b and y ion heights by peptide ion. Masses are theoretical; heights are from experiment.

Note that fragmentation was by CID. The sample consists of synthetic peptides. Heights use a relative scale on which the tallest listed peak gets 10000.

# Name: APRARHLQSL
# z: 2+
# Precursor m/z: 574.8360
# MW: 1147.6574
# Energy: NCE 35
M/Z | Height | ion
---: | ---: | ---:
219.1339 | 159 | y2
325.1983 | 1566 | b3
345.2013 | 1792 | b6 2+
347.1925 | 885 | y3
396.2354 | 1025 | b4
401.7434 | 4648 | b7 2+
460.2766 | 938 | y4
465.7727 | 8149 | b8 2+
490.7910 | 3936 | y8 2+
509.2887 | 10000 | b9 2+
539.3174 | 4507 | y9 2+
552.3365 | 7246 | b5
597.3355 | 5107 | y5
753.4366 | 2466 | y6
802.4795 | 188 | b7
824.4737 | 5068 | y7
930.5380 | 186 | b8
1017.5701 | 84 | b9

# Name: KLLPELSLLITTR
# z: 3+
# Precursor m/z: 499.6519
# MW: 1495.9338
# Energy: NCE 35
M/Z | Height | ion
---: | ---: | ---:
175.1190 | 265 | y1
178.1388 | 46 | b3 2+
189.1108 | 87 | y3 2+
242.1863 | 55 | b2
245.6528 | 453 | y4 2+
276.1666 | 1227 | y2
291.1865 | 26 | b5 2+
302.1949 | 578 | y5 2+
347.7285 | 129 | b6 2+
355.2704 | 1466 | b3
358.7369 | 394 | y6 2+
377.2143 | 3660 | y3
391.2445 | 452 | b7 2+
402.2529 | 255 | y7 2+
447.7866 | 2140 | b8 2+
452.3231 | 137 | b4
458.7949 | 181 | y8 2+
490.2984 | 10000 | y4
504.3286 | 268 | b9 2+
523.3162 | 156 | y9 2+
560.8707 | 4900 | b10 2+
571.8426 | 197 | y10 2+
581.3657 | 287 | b5
603.3824 | 2717 | y5
611.3945 | 1957 | b11 2+
628.3846 | 116 | y11 2+
661.9183 | 417 | b12 2+
694.4498 | 305 | b6
716.4665 | 200 | y6
781.4818 | 816 | b7
803.4985 | 183 | y7
894.5659 | 1506 | b8
916.5826 | 6 | y8
1007.6500 | 413 | b9
1120.7340 | 9 | b10

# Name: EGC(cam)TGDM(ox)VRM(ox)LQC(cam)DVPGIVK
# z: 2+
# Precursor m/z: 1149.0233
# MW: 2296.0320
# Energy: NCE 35
M/Z | Height | ion
---: | ---: | ---:
347.1020 | 210 | b3
416.2867 | 348 | y4
448.1497 | 589 | b4
513.3395 | 6772 | y5
564.8077 | 126 | y10 2+
585.2228 | 109 | b10 2+
612.4079 | 9722 | y6
620.1981 | 315 | b6
638.3254 | 123 | y11 2+
705.7941 | 305 | b12 2+
716.3760 | 687 | y12 2+
727.4349 | 1110 | y7
839.4279 | 3337 | y14 2+
866.3019 | 505 | b8
887.4655 | 2130 | y8
892.8572 | 592 | b15 2+
925.4521 | 362 | y16 2+
941.3835 | 276 | b16 2+
969.8943 | 1115 | b17 2+
1015.5241 | 708 | y9
1022.4030 | 1177 | b9
1075.9705 | 10000 | b19 2+
1128.6082 | 636 | y10
1169.4384 | 292 | b10
1275.6436 | 583 | y11
1282.5225 | 1150 | b11
1410.5811 | 671 | b12
1431.7446 | 79 | y12
1530.8131 | 206 | y13
1677.8485 | 605 | y14
1685.6387 | 6494 | b14
1784.7070 | 5386 | b15
1938.7812 | 70 | b17